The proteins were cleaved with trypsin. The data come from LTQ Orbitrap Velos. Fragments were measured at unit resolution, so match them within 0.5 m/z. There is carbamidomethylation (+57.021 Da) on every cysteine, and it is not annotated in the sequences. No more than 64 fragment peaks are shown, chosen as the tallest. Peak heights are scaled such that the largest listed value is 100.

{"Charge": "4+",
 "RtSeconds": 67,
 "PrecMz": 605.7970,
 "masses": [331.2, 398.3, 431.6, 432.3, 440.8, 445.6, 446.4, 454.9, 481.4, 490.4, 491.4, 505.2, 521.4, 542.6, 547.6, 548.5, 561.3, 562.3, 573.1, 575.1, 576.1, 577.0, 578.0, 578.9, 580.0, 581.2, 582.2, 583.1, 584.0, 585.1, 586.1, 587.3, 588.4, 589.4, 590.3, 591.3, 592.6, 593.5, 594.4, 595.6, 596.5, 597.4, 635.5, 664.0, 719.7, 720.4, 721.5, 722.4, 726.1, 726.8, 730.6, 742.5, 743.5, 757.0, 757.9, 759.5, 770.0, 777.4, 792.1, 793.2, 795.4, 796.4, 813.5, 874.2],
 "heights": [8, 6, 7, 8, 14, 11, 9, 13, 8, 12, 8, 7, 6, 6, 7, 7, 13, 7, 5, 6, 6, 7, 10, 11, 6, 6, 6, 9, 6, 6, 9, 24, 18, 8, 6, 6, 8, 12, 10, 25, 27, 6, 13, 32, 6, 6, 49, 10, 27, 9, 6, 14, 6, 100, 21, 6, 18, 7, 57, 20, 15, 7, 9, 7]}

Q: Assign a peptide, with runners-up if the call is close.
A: IMAHIQTIADGDLTHEIEAEGR - 99%

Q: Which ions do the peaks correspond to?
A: 757.0: y14²⁺; 721.5: y13²⁺; 664.0: y12²⁺; 770.0: y21³⁺; 795.4: b7; 635.5: y11²⁺; 454.9: b8²⁺; 561.3: y5; 490.4: b9²⁺; 578.0: y10²⁺; 813.5: y15²⁺; 432.3: y4; 796.4: b7 13C; 874.2: b16²⁺; 777.4: b7-H2O